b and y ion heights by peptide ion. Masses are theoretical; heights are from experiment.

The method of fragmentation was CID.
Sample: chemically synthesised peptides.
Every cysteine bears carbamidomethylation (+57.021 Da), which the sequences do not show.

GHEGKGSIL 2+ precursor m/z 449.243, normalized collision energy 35
132.102	3	y1
195.088	79	b2
245.186	5	y2
283.638	3	b6++
324.130	37	b3
352.203	8	y7++
383.696	87	b8++
420.732	18	y8++
509.247	8	b5
566.268	8	b6
574.356	58	y6
653.300	8	b7
703.398	100	y7
766.384	21	b8

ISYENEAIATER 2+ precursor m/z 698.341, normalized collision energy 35
304.162	8	y2
364.187	1	b3
405.209	30	y3
476.246	100	y4
493.229	8	b4
516.751	1	y9++
589.330	54	y5
598.283	60	y10++
607.272	9	b5
641.799	7	y11++
660.367	59	y6
736.315	9	b6
789.410	32	y7
807.352	11	b7
903.453	73	y8
920.436	24	b8
991.473	9	b9
1032.496	22	y9
1092.521	3	b10
1195.559	13	y10
1221.563	3	b11
1282.591	4	y11

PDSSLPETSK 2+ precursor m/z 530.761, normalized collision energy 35
213.087	24	b2
234.145	2	y2
300.119	15	b3
335.193	8	y3
387.151	5	b4
464.235	12	y4
482.235	24	y9++
500.235	25	b5
561.288	100	y5
597.288	2	b6
674.372	21	y6
726.330	3	b7
761.404	17	y7
848.436	75	y8
914.410	8	b9
963.463	23	y9

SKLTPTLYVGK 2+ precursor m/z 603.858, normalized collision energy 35
204.134	5	y2
216.134	27	b2
303.203	4	y3
329.218	19	b3
371.229	8	b7++
389.229	1	y7++
430.266	39	b4
466.266	8	y4
527.319	1	b5
530.805	1	b10++
560.342	10	y10++
579.350	3	y5
628.366	1	b6
680.398	2	y6
741.451	4	b7
777.451	100	y7
878.498	83	y8
904.514	5	b8
991.582	100	y9
1003.582	11	b9
1060.604	4	b10

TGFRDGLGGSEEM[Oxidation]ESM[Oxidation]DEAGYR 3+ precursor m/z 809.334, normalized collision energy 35
338.182	12	y2
395.204	67	y3
429.177	4	y7++
431.214	3	b9++
462.246	11	b4
466.241	65	y4
472.693	8	y8++
474.730	4	b10++
537.214	4	y9++
539.252	10	b11++
577.273	28	b5
595.283	39	y5
603.773	32	b12++
610.732	36	y10++
634.294	10	b6
675.253	18	y11++
677.291	22	b13++
710.310	82	y6
739.774	12	y12++
741.812	86	b14++
747.378	57	b7
783.290	25	y13++
785.328	22	b15++
804.400	8	b8
840.312	40	y15++
857.346	57	y7
858.846	38	b16++
861.421	22	b9
896.854	8	y16++
916.359	46	b17++
925.364	33	y17++
944.378	100	y8
948.453	28	b10
980.880	53	b18++
982.878	8	y18++
1016.399	68	b19++
1044.910	14	b20++
1060.928	7	y19++
1073.420	57	y9
1077.496	46	b11
1126.441	54	b21++
1134.463	7	y20++
1206.539	33	b12
1220.456	28	y10
1349.498	8	y11
1353.574	10	b13
1482.617	10	b14
1569.649	3	b15

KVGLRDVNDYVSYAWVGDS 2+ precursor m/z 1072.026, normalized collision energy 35
377.167	3	y4
554.377	2	b5
563.246	13	y5
580.807	2	b10++
630.341	3	b11++
634.283	5	y6
669.404	11	b6
673.857	3	b12++
755.388	5	b13++
768.473	8	b7
790.907	16	b14++
797.346	4	y7
882.516	8	b8
884.378	59	y8
933.481	100	b16++
958.445	3	y17++
961.992	16	b17++
983.447	4	y9
997.543	58	b9
1007.979	4	y18++
1019.505	85	b18++
1146.510	8	y10
1160.606	15	b10
1259.674	49	b11
1346.706	8	b12
1509.770	25	b13
1580.807	35	b14
1766.886	4	b15
1915.882	2	y17

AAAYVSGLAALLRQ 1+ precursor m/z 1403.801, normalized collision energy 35
476.250	2	b5
529.346	3	y4
563.282	4	b6
600.383	4	y5
620.304	2	b7
671.420	3	y6
733.388	11	b8
784.504	5	y7
804.425	16	b9
841.525	8	y8
875.462	17	b10
928.557	5	y9
988.546	14	b11
1027.626	6	y10
1101.630	5	b12
1190.689	7	y11
1257.731	100	b13
1261.726	8	y12
1332.763	3	y13

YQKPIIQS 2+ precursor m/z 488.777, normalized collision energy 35
234.108	10	y2
259.142	1	b4++
292.129	44	b2
315.684	2	b5++
347.193	4	y3
372.226	11	b6++
407.245	18	y7++
420.224	6	b3
436.255	100	b7++
460.277	6	y4
557.329	18	y5
630.361	8	b5
685.424	67	y6
743.445	35	b6
813.483	4	y7
871.504	2	b7

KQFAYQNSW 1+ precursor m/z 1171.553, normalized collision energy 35
404.229	5	b3
406.172	9	y3
475.266	18	b4
534.231	9	y4
638.330	65	b5
697.294	24	y5
766.388	73	b6
768.331	9	y6
880.431	68	b7
915.400	49	y7
967.463	100	b8
1043.458	29	y8

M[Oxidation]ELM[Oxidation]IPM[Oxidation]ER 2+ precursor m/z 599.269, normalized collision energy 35
277.085	9	b2
304.162	1	y2
390.169	18	b3
451.197	2	y3
461.230	4	y7++
537.205	23	b4
548.250	100	y4
650.289	42	b5
661.334	26	y5
808.369	31	y6
894.377	1	b7
921.453	20	y7
1023.420	3	b8

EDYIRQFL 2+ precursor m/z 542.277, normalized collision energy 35
245.077	9	b2
279.170	23	y2
403.196	5	b6++
407.229	12	y3
408.140	16	b3
420.242	19	y6++
476.730	70	b7++
477.756	26	y7++
521.224	7	b4
563.330	100	y4
676.414	28	y5
677.325	14	b5
805.384	12	b6
839.477	21	y6
952.452	16	b7

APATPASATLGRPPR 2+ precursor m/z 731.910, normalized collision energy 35
240.134	7	b3
272.172	17	y2
341.182	24	b4
369.224	72	y3
398.743	3	y7++
434.262	3	y8++
438.235	10	b5
477.778	7	y9++
509.272	24	b6
513.296	7	y10++
525.326	10	y4
547.801	7	b12++
561.823	79	y11++
582.347	17	y5
596.304	7	b7
612.346	69	y12++
647.865	90	y13++
667.341	24	b8
695.431	21	y6
696.391	55	y14++
768.389	14	b9
796.479	14	y7
867.516	17	y8
938.494	14	b11
954.548	52	y9
1025.585	7	y10
1094.595	100	b12
1122.638	66	y11
1223.686	10	y12
1288.701	7	b14
1294.723	7	y13

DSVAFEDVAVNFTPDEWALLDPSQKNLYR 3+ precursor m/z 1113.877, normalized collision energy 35
503.277	2	y8++
520.240	1	b5
560.791	1	y9++
617.333	1	y10++
649.283	3	b6
673.875	1	y11++
764.310	2	b7
802.433	3	y13++
821.463	1	y6
863.378	7	b8
866.954	2	y14++
908.495	1	y7
924.468	2	y15++
934.415	12	b9
972.994	41	y16++
1005.548	17	y8
1023.518	52	y17++
1033.484	12	b10
1097.052	15	y18++
1120.575	2	y9
1147.527	3	b11
1154.074	100	y19++
1203.608	57	y20++
1233.659	2	y10
1239.127	74	y21++
1288.661	12	y22++
1294.595	11	b12
1346.743	22	y11
1395.643	6	b13
1410.696	18	y24++
1484.230	11	y25++
1519.748	1	y26++